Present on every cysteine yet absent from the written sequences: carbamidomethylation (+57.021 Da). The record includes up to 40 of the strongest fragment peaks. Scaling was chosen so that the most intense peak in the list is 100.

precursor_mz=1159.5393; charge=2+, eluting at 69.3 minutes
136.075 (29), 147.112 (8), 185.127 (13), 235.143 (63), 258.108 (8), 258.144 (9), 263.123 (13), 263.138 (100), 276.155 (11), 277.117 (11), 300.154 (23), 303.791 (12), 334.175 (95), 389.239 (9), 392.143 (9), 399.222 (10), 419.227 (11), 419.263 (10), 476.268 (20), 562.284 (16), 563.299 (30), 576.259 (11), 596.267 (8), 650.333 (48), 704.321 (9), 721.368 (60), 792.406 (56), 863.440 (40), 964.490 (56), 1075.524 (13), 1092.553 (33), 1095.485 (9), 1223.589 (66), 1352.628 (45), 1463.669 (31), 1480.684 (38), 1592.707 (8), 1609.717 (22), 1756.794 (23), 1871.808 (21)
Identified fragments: {"136.075": "imm. Y", "147.112": "y1", "185.127": "internal AL", "235.143": "a2", "258.108": "internal EQ", "258.144": "y2-H2O", "263.138": "b2", "276.155": "y2", "277.117": "internal FE", "300.154": "internal ALD", "334.175": "b3", "389.239": "y3", "392.143": "internal DFE", "399.222": "internal VALD", "476.268": "y4", "562.284": "b5", "563.299": "y5", "650.333": "y6", "721.368": "y7", "792.406": "y8", "863.440": "y9", "964.490": "y10", "1075.524": "y11-NH3", "1092.553": "y11", "1095.485": "b9", "1223.589": "y12", "1352.628": "y13", "1463.669": "y14-NH3", "1480.684": "y14", "1592.707": "y15-NH3", "1609.717": "y15", "1756.794": "y16", "1871.808": "y17"}
Possible peptides:
1. YVALDFEQEMQTAAASSSLEK	99%
Mass error: -6.2 ppm
Matched intensity: 93%
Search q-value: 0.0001
Protein match: Actin, cytoplasmic-like (LOC116301916, A0A6P8IJM9)
Observed mass: 2317.064 Da
Cleavage: one end was not made by the enzyme

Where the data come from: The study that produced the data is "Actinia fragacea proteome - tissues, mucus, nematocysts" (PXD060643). Material from Actinia fragacea was analysed. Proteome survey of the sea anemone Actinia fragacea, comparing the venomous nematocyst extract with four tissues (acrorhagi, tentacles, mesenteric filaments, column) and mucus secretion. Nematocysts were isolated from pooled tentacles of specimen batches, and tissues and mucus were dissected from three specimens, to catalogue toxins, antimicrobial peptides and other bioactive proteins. Conditions of this sample: extract: SDT buffer protein extract, trypsin digest. Protease for the digest: trypsin. Which instrument and fragmentation? Q Exactive HF and HCD.